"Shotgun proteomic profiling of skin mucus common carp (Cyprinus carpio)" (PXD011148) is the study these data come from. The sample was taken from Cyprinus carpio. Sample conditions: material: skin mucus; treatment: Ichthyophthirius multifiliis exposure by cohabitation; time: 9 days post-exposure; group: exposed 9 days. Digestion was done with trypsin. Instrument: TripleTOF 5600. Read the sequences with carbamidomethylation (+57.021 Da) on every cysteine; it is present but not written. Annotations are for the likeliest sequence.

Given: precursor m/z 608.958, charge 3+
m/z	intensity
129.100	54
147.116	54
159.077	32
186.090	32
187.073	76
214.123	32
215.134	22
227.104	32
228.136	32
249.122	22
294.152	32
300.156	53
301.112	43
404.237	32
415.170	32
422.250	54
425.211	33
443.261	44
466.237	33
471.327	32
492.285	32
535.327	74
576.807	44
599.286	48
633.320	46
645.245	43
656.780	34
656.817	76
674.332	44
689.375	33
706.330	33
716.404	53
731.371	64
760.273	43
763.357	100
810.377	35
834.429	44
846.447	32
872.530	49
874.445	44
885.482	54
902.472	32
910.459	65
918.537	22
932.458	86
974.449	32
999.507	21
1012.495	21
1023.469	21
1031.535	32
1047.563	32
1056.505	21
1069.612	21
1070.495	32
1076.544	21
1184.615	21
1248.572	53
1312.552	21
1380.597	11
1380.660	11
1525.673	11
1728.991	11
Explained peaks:
y2: 294.152
y3: 422.250
y4: 535.327
y8: 1012.495
y10^2: 599.286
y12^2: 706.330
y13: 1525.673
y13^2: 763.357
b2: 187.073
b3: 300.156
y3-18: 404.237
y5-17: 633.320
y9-64: 1076.544
y12-64^2: 674.332
a2: 159.077
Top candidate: DALNVDGQNTM[Oxidation]DIKM[Oxidation]K - good, 90%
Modified residues: oxidation on M11 and oxidation on M15
Formula: C73H125N21O29S2
Intensity explained: 28%
Bond coverage: 8 of 15
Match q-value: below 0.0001
Observed mass: 1823.852 Da